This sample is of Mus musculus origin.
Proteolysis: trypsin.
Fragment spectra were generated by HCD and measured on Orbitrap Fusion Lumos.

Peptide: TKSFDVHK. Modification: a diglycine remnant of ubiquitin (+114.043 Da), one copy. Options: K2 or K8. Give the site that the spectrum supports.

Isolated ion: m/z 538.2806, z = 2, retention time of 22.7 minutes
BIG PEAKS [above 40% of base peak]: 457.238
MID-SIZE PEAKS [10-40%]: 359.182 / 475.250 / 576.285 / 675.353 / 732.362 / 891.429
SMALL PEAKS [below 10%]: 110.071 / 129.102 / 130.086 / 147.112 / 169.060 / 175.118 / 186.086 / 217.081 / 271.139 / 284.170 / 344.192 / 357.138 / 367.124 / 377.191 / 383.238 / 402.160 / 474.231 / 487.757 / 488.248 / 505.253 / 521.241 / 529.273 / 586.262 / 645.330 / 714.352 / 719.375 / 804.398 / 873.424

The peptide is TK[+114.0429]SFDVHK, with the modification on K2. Supporting ion data: y2 at 284.170, b2 at 344.192 and y6 at 732.362. Fit: K2, not K8.

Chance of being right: 0.99
Ion assignments: {"732.36": "y6", "344.19": "b2", "129.10": "y1-18", "284.17": "y2", "529.27": "prec-18^2+", "714.35": "y6-18", "110.07": "H immonium", "487.76": "y7^2+", "383.24": "y3", "147.11": "y1", "130.09": "y1-17", "645.33": "y5"}